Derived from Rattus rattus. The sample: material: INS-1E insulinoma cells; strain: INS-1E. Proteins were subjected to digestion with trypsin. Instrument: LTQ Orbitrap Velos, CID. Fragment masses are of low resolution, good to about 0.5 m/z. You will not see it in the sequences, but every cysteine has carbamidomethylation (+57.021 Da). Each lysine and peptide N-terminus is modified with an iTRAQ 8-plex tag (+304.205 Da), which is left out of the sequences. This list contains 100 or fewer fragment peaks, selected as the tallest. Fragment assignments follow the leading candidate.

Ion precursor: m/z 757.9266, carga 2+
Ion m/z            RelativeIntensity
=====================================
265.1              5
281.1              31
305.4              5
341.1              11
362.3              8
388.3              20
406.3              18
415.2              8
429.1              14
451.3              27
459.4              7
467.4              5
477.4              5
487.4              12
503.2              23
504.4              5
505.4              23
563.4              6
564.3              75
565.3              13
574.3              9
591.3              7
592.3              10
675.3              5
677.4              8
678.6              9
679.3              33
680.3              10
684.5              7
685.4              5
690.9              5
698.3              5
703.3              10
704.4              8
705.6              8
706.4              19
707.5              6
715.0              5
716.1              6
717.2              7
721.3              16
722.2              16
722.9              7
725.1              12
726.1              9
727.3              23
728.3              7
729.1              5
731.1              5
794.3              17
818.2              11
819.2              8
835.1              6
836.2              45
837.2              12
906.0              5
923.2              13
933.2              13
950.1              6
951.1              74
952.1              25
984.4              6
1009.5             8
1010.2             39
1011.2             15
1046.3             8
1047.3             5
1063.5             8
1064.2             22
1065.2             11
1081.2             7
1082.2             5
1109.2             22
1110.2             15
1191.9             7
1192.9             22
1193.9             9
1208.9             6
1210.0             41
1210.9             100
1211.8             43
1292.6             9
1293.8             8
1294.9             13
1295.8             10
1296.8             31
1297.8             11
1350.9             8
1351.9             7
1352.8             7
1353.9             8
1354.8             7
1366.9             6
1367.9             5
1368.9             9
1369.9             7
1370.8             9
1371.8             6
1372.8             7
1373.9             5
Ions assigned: y1 = 451.3, y2 = 564.3, y3 = 679.3, y4 = 794.3, y5 = 923.2, y6 = 1010.2, y7 = 1109.2, b1 = 406.3, b2 = 505.4, b3 = 592.3, b4 = 721.3, b5 = 836.2, b6 = 951.1, b7 = 1064.2, b3-18 = 574.3, b4-18 = 703.3, b5-18 = 818.2, b6-18 = 933.2, b7-18 = 1046.3, a2 = 477.4, y2 M+1 = 565.3, y3 M+1 = 680.3, b5 M+1 = 837.2, b6 M+1 = 952.1, y6 M+1 = 1011.2, b7-18 M+1 = 1047.3, b7 M+1 = 1065.2, y7 M+1 = 1110.2
Peptide call: TVSEDDLK - 99%
Error: -4.1 ppm | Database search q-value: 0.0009 | Protein match: Myosin light chain kinase, smooth muscle (Mylk, D3ZFU9) | Position in protein: 905-912 | Neutral mass: 1513.839 Da | Order not fixed by the main ion series: none